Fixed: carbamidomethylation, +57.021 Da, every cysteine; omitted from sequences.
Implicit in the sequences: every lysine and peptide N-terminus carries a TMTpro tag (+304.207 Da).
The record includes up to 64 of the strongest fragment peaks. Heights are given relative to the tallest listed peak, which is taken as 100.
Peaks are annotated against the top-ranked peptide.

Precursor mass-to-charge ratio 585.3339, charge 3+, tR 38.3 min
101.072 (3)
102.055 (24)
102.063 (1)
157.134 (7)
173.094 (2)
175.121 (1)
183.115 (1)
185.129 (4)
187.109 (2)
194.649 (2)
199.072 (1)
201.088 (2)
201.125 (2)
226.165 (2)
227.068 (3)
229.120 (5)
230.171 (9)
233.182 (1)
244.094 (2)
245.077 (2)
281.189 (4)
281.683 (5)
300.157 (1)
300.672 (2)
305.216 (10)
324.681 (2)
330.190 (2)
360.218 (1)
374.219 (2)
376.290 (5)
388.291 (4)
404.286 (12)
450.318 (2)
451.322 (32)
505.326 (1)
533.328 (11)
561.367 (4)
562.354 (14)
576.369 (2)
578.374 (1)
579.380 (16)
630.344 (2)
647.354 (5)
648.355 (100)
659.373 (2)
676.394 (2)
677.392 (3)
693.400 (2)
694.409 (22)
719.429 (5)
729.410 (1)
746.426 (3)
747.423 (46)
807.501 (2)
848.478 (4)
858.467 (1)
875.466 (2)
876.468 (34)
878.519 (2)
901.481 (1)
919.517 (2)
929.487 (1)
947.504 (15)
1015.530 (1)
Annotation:
* 451.322 = y1 +K
* 226.165 = y1^2
* 579.380 = y2 +Q
* 694.409 = y3 +D
* 404.286 = b1 +V
* 533.328 = b2 +E
* 648.355 = b3 +D
* 747.423 = b4 +V
* 876.468 = b5 +E
* 947.504 = b6 +A
* 561.367 = y2-18
* 562.354 = y2-17
* 281.683 = y2-17^2
* 676.394 = y3-18
* 630.344 = b3-18
* 729.410 = b4-18
* 929.487 = b6-18
* 376.290 = a1
* 719.429 = a4
* 848.478 = a5
* 157.134 = AL-28 internal
* 173.094 = EA-28 internal
* 185.129 = AL internal
* 201.088 = EA internal
* 201.125 = VE-28 internal
* 227.068 = ED-18 internal
* 229.120 = VE internal
* 244.094 = DQ internal
* 245.077 = ED internal
* 300.157 = VEA internal
* 101.072 = imm Q
* 102.055 = imm E
* 305.216 = cleaved tag
Sequence: VEDVEALDQK (high, 99%)
PTMs: only the fixed ones | Formula: C64[13C]14H130N14[15N]4O26 | Matched intensity: 86% | Bond coverage: 9 of 9 | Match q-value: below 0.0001 | Organism: Mus musculus | Measured neutral mass: 1752.980 Da | Order not fixed by the main ion series: none

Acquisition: Sample from Mus musculus. Experimental condition: material: medial prefrontal cortex. Protein cleavage by trypsin. Recorded on Orbitrap Fusion Lumos.